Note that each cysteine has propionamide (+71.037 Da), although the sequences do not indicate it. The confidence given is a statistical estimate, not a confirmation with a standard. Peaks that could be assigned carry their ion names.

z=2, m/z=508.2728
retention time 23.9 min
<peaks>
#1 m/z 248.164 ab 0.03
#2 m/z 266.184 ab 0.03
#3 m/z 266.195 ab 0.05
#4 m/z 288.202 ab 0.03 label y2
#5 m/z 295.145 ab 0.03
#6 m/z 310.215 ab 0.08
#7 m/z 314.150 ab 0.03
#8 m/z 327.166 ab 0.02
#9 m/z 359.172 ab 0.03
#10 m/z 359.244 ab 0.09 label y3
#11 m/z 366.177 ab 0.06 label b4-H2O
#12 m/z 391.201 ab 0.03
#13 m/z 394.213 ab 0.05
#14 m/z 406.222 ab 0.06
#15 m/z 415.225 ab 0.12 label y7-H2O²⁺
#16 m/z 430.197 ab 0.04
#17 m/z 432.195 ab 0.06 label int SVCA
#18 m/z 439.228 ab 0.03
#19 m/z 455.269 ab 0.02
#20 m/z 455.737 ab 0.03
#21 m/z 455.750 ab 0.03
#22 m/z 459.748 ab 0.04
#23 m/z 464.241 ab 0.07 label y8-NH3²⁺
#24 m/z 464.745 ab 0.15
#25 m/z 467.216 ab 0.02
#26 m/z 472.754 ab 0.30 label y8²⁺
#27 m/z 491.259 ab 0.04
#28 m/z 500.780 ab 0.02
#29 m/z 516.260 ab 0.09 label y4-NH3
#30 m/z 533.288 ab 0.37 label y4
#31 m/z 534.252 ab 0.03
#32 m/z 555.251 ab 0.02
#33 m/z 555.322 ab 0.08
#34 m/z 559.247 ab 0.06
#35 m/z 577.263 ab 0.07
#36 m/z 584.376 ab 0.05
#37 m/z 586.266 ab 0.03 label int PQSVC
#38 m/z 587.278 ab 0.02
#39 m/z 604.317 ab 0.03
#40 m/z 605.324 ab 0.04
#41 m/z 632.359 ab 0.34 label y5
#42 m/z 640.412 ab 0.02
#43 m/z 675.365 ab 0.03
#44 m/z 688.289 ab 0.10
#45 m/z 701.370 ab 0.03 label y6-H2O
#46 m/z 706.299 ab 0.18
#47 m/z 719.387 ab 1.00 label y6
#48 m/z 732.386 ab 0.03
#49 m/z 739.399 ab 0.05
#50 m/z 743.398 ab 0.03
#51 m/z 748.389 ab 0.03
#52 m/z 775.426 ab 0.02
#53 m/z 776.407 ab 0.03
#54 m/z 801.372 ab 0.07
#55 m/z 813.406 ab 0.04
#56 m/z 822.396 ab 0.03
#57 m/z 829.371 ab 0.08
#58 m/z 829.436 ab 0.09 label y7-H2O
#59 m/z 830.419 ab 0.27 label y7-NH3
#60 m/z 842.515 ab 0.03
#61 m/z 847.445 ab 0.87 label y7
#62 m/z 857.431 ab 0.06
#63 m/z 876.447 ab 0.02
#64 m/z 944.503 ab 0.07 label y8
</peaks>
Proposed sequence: APQSVCALR
ID confidence: 0.99
Theoretical neutral mass: 1014.5280 Da
Precursor error: +2.9 ppm
Bond coverage: 7 of 8
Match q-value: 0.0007
Protein's organism: Homo sapiens
Specificity: one end was not made by the enzyme

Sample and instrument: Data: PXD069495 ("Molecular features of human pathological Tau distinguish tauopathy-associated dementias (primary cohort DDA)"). The analysed material came from Homo sapiens. Sample conditions: material: cerebral cortex; clinical group: Alzheimer disease; extract: sarkosyl-insoluble fraction. Protein digestion was performed with trypsin. Instrument | timsTOF Pro.